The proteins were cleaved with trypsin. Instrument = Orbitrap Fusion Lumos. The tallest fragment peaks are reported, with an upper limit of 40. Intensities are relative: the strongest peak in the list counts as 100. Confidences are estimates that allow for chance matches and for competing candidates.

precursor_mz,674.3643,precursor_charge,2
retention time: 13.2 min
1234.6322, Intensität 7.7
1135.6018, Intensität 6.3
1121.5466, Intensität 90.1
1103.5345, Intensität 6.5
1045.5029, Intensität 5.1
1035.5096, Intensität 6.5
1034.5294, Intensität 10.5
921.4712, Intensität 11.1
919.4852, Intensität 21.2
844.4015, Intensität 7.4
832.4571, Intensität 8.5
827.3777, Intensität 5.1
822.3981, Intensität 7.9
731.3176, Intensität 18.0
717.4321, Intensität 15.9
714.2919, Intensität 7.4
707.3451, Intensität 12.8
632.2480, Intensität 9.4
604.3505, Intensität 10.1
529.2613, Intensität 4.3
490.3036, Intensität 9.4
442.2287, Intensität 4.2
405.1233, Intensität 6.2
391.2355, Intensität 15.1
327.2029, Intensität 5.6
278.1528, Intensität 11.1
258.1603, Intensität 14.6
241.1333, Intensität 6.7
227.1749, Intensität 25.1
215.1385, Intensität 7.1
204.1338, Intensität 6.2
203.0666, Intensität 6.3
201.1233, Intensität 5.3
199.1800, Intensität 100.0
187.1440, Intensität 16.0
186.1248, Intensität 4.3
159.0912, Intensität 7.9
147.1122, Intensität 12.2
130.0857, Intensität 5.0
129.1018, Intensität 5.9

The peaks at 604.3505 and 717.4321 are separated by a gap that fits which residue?
Delta = 113.0816; match: leucine or isoleucine (L/I) (residue mass 113.0841).

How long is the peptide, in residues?
The peptide is 12 residues long.

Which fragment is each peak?
y1+ (147.1122) | y2+ (278.1528) | y3+ (391.2355) | y4+ (490.3036) | y5+ (604.3505) | y6+ (717.4321) | y7+ (832.4571) | y8+ (919.4852) | y10+ (1121.5466) | y11+ (1234.6322) | b2+ (227.1749) | y1-H2O+ (129.1018) | y1-NH3+ (130.0857) | y10-H2O+ (1103.5345) | a2+ (199.1800) | int(LS) (201.1233) | int(SD) (203.0666) | int(LNV) (327.2029) | int(SDSD) (405.1233) | int(DLNV) (442.2287)

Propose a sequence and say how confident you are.
LLSDSDLNVLMK (0.99)